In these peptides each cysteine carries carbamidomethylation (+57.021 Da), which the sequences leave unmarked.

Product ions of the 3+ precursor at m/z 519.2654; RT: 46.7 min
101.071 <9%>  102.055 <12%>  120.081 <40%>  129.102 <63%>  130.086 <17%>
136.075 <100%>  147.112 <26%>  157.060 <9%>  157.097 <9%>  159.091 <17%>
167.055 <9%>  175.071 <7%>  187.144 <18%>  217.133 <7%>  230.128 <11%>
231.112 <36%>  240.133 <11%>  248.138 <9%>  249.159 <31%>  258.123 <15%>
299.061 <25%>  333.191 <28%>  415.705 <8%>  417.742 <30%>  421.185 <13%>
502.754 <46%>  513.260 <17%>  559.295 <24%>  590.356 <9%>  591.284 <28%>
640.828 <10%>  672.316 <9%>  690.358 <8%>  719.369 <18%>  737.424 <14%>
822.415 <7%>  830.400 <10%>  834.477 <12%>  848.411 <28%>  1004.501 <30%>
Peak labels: 147.112 (y1 +K), 333.191 (y2 +W), 719.369 (y5 +KEE), 848.411 (y6 +E), 1004.501 (y8 +GV), 502.754 (y8++), 559.295 (y9++ +I), 640.828 (y10++ +Y), 129.102 (y1-H2O), 130.086 (y1-NH3), 830.400 (y6-H2O), 415.705 (y6-H2O++), 258.123 (b2-H2O), 421.185 (b3-H2O), 690.358 (b6-H2O), 101.071 (a1), 248.138 (a2), 513.260 (precursor-H2O+++), 157.097 (internal GV), 102.055 (Imm-E), 120.081 (Imm-F), 136.075 (Imm-Y), 159.091 (Imm-W)
Rank 1: QFYIGVEKEEWK
Assignment confidence: 0.99
Runners-up: none found
Elemental formula: C74H106N16O21
Calculated monoisotopic mass: 1554.7718 Da
Bonds covered: 7 of 11
Protein match: RNA helicase (LOC116293930, A0A6P8HNP3)
Protein positions: 254-265
Measured neutral mass: 1554.774 Da

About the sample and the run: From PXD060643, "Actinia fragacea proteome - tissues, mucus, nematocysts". The sample analysed here came from Actinia fragacea. Sample details: material: nematocysts; extract: SDT buffer protein extract, trypsin digest. Digest: trypsin. Analysis was carried out on Q Exactive HF.